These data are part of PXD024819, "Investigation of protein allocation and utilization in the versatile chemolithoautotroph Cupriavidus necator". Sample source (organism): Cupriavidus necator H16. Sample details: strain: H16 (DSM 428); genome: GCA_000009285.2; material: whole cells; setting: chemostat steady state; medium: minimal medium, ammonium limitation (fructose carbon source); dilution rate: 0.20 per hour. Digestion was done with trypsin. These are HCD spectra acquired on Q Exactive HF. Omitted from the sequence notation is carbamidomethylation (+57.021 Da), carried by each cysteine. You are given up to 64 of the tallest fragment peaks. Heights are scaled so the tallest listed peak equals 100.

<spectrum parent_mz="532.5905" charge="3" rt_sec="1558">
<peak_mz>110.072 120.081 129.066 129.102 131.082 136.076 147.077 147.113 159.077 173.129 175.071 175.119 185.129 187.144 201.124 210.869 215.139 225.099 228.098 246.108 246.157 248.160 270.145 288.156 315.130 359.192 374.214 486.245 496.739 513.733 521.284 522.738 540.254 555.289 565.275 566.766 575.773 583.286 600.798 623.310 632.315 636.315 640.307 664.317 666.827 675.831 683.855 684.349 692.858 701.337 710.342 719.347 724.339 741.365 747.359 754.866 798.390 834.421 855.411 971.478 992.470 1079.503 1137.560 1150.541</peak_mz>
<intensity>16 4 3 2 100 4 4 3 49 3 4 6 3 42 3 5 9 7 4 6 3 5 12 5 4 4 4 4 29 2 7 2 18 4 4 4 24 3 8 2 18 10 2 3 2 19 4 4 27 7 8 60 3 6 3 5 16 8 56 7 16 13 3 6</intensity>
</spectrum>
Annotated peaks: 110.072: Imm-H, 120.081: Imm-F, 131.082: a(2), 136.076: Imm-Y, 147.077: internal-SS-CO, 159.077: b(2), 173.129: internal-SL-CO, 175.071: internal-SS, 175.119: y(1), 185.129: internal-LA, 201.124: internal-SL, 225.099: internal-SH, 228.098: b(3)-H2O, 246.108: b(3), 246.157: y(2), 270.145: internal-SSL-H2O, 288.156: internal-SSL, 315.130: b(4)-H2O, 359.192: internal-ASSL, 374.214: y(3), 496.739: y(9)++, 521.284: y(4), 540.254: y(10)++, 566.766: y(11)-H2O++, 575.773: y(11)++, 623.310: y(12)-H2O++, 632.315: y(12)++, 666.827: y(13)-H2O++, 675.831: y(13)++, 684.349: y(5), 710.342: y(14)-H2O++, 719.347: y(14)++, 724.339: y(6)-NH3, 754.866: y(15)++, 992.470: y(9), 1079.503: y(10), 1150.541: y(11)
Call: SASSLASHGGGYFQAR
Probability: 0.99
Elemental formula: C68H102N22O23; Matched intensity: 66%; Bond coverage: 12 of 15; Taxon: Cupriavidus necator; Observed mass: 1594.750 Da